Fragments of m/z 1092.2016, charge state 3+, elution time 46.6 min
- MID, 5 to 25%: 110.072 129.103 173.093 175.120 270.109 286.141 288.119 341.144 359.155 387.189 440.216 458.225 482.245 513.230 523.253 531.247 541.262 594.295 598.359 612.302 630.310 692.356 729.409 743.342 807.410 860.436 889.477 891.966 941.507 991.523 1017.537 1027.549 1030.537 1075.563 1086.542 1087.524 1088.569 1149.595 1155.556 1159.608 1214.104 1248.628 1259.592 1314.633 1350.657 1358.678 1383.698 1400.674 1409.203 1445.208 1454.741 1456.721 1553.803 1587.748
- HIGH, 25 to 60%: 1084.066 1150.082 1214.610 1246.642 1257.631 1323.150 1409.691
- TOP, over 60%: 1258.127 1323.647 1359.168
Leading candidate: VGETATAMSQ(deam)MNATVLDVAHSAAGAAEQTALTR
Conf.: fair, 80%
Lower-ranked matches: VGETATAMSQMN(deam)ATVLDVAHSAAGAAEQTALTR [speculative, 15%]
Too few site-determining ions to place the modification firmly.
Protein's organism: Nitratidesulfovibrio vulgaris | Neutral mass: 3273.583 Da
Fragment annotation, taking the likeliest candidate:
1258.127: y25++ 13C
1323.647: y26++ 13C
1257.631: y25++
1214.610: y24++ 13C
1323.150: y26++
1246.642: y13+
1084.066: y22++
612.302: b7-H2O+
286.141: b3+
1383.698: y14+
1017.537: y10+
1358.678: y27++
1088.569: y11+
541.262: b6-H2O+
630.310: b7+
1149.595: y23++
1409.203: y28++
1454.741: y15+
129.103: a2+
1214.104: y24++
1159.608: y12+
458.225: b5+
440.216: b5-H2O+
288.119: int(GET)
743.342: b8-H2O+
387.189: b4+
1248.628: y25-H2O++
991.523: y20++
1314.633: y26-NH3++
175.120: y1+
889.477: y8+
359.155: int(EQT)
1400.674: y28-NH3++
1075.563: y22-NH3++
110.072: imm H
692.356: y14++
173.093: int(TA)
270.109: int(GET-H2O)
1553.803: y16+

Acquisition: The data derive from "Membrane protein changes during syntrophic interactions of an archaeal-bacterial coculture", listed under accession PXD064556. Organisms in this study: Nitratidesulfovibrio vulgaris str. Hildenborough and Methanococcus maripaludis S2. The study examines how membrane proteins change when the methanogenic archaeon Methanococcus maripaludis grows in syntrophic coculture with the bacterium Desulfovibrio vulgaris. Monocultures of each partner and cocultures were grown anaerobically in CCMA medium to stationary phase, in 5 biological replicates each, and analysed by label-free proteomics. Conditions of this sample: material: whole cells; medium: CCMA medium, anaerobic, 37 °C; time: stationary phase. Cleavage enzyme: trypsin. Instrument used: Orbitrap Exploris 480. Fragmentation used: HCD.